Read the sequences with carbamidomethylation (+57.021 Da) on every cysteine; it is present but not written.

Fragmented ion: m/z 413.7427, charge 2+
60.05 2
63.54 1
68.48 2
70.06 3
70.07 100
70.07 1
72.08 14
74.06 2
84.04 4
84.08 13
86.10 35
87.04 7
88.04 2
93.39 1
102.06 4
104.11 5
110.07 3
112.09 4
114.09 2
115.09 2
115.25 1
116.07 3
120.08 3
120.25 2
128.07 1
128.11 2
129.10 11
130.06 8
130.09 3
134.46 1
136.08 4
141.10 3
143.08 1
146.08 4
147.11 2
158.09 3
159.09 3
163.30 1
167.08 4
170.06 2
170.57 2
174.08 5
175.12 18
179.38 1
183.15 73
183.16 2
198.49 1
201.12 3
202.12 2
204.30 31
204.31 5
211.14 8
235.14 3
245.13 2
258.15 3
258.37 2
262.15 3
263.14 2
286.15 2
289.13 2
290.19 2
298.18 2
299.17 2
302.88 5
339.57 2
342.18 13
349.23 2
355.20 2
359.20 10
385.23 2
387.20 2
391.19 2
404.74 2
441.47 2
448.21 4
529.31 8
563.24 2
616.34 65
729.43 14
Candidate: [Delta:H(2)C(2)]-TGIGLPSR (0.75)
Peaks accounted for:
* 60.05 = immonium S
* 70.07 = immonium P
* 74.06 = immonium T
* 86.10 = immonium L/I
* 112.09 = immonium R-NH3
* 128.07 = b1
* 158.09 = y1-NH3
* 167.08 = b2-H2O
* 175.12 = y1
* 245.13 = y2-NH3
* 262.15 = y2
* 298.18 = b3
* 342.18 = y3-NH3
* 355.20 = b4
* 359.20 = y3
* 404.74 = p-H2O²⁺
* 529.31 = y5

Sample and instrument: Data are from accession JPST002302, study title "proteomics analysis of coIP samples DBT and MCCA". Biological source: Mus musculus. Heart lysates in RIPA buffer immunoprecipitated with anti-DBT, anti-MCCA or IgG on protein G beads; tryptic peptides analysed label-free by nanoLC C18 on Q Exactive HF, positive ESI, data-dependent acquisition. The sample: treatment: IgG control pull-down. Digestion enzyme: trypsin. Spectra were acquired by HCD fragmentation.